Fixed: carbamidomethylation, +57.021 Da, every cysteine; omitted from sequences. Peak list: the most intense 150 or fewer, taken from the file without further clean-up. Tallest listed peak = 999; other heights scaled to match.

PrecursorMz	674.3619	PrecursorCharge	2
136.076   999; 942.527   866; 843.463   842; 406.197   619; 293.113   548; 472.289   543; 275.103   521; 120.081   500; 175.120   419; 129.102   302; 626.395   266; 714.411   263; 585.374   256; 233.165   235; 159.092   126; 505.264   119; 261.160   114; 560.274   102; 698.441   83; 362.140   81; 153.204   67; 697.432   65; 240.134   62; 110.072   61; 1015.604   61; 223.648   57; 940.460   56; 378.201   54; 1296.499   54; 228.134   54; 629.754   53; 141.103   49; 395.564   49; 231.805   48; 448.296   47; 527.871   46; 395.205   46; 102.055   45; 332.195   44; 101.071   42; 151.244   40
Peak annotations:
136.08 Y immonium
942.53 y8
843.46 y7
406.20 b3
293.11 b2
472.29 y4
275.10 b2-H2O
175.12 y1
714.41 y6
585.37 y5
505.26 b4
378.20 a3
102.06 a1
Peptide matches:
* (+42.01)-SYLVEELPLSR (confidence 99%)
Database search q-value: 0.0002
Organism: Trypanosoma brucei
Neutral mass: 1346.709 Da
Residues the ladder does not order: S1-Y2, P8-S10

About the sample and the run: The origin of the sample is Trypanosoma brucei. Conditions of this sample: material: cells; time: bloodstream form. enzyme=trypsin. The experiment used Q Exactive as its mass spectrometer. Where isotope peaks gave a fragment's charge, it was converted to its singly charged m/z.